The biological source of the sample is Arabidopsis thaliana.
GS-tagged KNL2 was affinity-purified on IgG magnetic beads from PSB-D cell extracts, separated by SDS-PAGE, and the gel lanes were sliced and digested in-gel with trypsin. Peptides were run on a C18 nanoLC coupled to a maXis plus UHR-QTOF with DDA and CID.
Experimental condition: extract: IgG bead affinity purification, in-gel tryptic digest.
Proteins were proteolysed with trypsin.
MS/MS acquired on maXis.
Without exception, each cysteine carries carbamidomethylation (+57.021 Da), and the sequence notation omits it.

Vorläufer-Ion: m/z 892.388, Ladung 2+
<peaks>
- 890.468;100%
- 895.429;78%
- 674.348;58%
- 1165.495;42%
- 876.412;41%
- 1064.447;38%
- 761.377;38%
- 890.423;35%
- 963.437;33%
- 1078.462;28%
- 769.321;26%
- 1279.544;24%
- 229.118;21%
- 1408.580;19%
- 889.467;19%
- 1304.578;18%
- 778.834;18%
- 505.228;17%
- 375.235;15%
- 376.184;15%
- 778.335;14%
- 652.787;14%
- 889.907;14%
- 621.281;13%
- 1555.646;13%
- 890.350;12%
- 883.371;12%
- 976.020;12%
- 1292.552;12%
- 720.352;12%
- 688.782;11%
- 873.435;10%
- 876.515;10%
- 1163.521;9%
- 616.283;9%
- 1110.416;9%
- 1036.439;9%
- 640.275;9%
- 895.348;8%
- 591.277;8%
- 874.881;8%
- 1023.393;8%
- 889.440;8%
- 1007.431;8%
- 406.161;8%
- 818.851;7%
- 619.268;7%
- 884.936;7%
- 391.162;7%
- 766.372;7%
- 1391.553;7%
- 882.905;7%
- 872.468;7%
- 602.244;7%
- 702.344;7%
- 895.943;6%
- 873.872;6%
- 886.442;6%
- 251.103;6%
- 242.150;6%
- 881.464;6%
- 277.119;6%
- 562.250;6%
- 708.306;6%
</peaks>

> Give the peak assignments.
375.24 y3 +SLR, 674.35 y6 +PSD, 761.38 y7 +S, 876.41 y8 +D, 963.44 y9 +S, 1078.46 y10 +D, 1165.50 y11 +S, 1279.54 y12 +N, 640.28 y12(2+), 1408.58 y13 +E, 1555.65 y14 +F, 778.34 y14(2+), 229.12 b2 +VE, 376.18 b3 +F, 505.23 b4 +E, 619.27 b5 +N, 1023.39 b9, 1110.42 b10 +S, 1391.55 y13-NH3, 769.32 y14-H2O(2+), 602.24 b5-NH3, 890.35 b8-H2O, 591.28 a5, 883.37 prec-H2O(2+), 277.12 int. EF, 391.16 int. FEN, 406.16 int. EFE, 778.83 y14(2+) M+1

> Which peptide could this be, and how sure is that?
VEFENSDSDSPSDSLR
Match probability: 0.99

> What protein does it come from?
Probable sucrose-phosphate synthase 2 (SPS2, Q9FY54), residues 680 to 695; number of other genes with the same peptide: 3.

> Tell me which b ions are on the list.
b2, b3, b4, b5, b9 and b10.

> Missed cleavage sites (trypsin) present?
No missed sites.

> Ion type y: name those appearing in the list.
y3, y6, y7, y8, y9, y10, y11, y12, y13 and y14.